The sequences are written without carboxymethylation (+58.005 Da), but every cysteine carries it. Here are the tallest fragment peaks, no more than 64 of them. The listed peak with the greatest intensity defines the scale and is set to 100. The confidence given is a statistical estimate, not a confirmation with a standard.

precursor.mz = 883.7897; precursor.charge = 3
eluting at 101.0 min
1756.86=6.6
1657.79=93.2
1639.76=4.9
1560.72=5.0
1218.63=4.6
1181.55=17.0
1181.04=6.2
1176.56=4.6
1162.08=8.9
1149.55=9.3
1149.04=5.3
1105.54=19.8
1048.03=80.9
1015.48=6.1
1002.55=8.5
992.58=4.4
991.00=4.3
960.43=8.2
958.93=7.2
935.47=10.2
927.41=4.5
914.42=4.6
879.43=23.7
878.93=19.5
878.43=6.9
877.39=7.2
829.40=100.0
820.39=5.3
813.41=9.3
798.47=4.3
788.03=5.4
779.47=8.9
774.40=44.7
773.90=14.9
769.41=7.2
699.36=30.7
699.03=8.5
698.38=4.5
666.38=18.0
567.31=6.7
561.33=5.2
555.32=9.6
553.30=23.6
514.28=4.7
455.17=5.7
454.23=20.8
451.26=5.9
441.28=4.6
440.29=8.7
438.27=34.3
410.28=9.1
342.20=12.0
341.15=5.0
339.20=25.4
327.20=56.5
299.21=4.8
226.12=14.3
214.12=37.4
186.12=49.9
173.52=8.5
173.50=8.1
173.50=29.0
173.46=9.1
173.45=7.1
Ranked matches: {"NVLLDPQLVPGGGASEM(diox)AVAHALTEK": "tentative, 40%"}
Assigned peaks: 561.33 -> y5+ | 698.38 -> y6+ | 769.41 -> y7+ | 1560.72 -> y16+ | 1657.79 -> y17+ | 829.40 -> y17++ | 1756.86 -> y18+ | 878.93 -> y18++ | 935.47 -> y19++ | 1048.03 -> y21++ | 1105.54 -> y22++ | 1162.08 -> y23++ | 1218.63 -> y24++ | 214.12 -> b2+ | 327.20 -> b3+ | 440.29 -> b4+ | 555.32 -> b5+ | 992.58 -> b9+ | 1639.76 -> y17-H2O+ | 820.39 -> y17-H2O++ | 991.00 -> y20-NH3++ | 186.12 -> a2+ | 299.21 -> a3+ | 226.12 -> int(PQ) | 339.20 -> int(PQL) | 341.15 -> int(DPQ) | 342.20 -> int(LLD) | 438.27 -> int(PQLV) | 454.23 -> int(LDPQ) | 879.43 -> y18++ M+1

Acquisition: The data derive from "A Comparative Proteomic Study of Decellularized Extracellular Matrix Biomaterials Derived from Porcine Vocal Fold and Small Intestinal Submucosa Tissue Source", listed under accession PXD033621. Origin (species): Sus scrofa. Conditions of this sample: material: small intestinal submucosa; treatment: decellularized (commercial). Digestion of the proteins employed trypsin. Acquisition was done on Orbitrap Fusion.